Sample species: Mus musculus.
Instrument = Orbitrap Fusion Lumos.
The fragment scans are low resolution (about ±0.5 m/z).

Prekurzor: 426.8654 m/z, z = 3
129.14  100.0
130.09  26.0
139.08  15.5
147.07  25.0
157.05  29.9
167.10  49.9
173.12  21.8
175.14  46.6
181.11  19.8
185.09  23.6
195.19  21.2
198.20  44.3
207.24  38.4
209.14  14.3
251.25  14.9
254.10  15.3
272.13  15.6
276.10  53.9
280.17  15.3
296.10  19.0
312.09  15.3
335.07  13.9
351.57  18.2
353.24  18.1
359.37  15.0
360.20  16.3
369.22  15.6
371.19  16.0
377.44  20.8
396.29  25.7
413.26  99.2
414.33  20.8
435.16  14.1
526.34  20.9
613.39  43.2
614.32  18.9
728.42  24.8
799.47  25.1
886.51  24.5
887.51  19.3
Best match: KS[Phospho]PSADSIHTR
Certainty: highly likely, 85%
Next best: KSPS[Phospho]ADSIHTR (less likely, 15%)
The site of the modification is ambiguous.
Modifications: phosphorylation on S2
Precursor mass error: -1.7 ppm
Matched intensity: 46%
From protein: Phosphatidylinositide phosphatase SAC2 (Inpp5f, Q8CDA1)
Position in protein: 940-950
Taxon: Mus musculus
Peak labels under the best match:
y1	175.14
b2-98	198.20
y3^2+	207.24
y2 or b5^2+	276.10
b2	296.10
b7^2+	377.44
y3	413.26
y3 isotope	414.33
y4	526.34
y5	613.39
y5 isotope	614.32
y6	728.42
y7	799.47
y8	886.51